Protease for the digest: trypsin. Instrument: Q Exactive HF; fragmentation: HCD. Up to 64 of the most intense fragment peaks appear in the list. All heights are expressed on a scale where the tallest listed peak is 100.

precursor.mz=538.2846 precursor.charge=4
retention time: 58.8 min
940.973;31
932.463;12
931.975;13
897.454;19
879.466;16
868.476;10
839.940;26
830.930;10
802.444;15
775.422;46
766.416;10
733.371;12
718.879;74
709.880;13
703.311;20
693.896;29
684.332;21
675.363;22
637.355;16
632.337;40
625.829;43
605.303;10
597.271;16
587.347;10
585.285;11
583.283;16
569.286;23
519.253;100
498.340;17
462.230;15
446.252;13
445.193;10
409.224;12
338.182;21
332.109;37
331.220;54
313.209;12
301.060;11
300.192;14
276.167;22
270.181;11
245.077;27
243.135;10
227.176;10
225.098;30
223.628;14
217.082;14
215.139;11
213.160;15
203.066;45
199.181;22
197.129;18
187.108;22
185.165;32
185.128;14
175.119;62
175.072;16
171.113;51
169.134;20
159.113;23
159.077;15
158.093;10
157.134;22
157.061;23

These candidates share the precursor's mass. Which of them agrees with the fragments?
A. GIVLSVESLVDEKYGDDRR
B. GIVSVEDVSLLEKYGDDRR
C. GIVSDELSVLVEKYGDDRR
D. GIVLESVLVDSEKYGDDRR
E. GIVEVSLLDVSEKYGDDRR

Answer: C
Matches (b and y ions) = 7 for A, 8 for B, 14 for C, 7 for D and 7 for E.

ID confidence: 0.99
Interpreted peaks:
mz,ion
175.119,y1
331.220,y2
446.252,y3
223.628,y3++
569.286,y9++
625.829,y10++
675.363,y11++
718.879,y12++
775.422,y13++
839.940,y14++
897.454,y15++
940.973,y16++
171.113,b2
270.181,b3
158.093,y1-NH3
313.209,y2-H2O
709.880,y12-H2O++
766.416,y13-H2O++
830.930,y14-H2O++
931.975,y16-H2O++
932.463,y16-NH3++
300.192,internal IVS
332.109,internal SDE
445.193,internal SDEL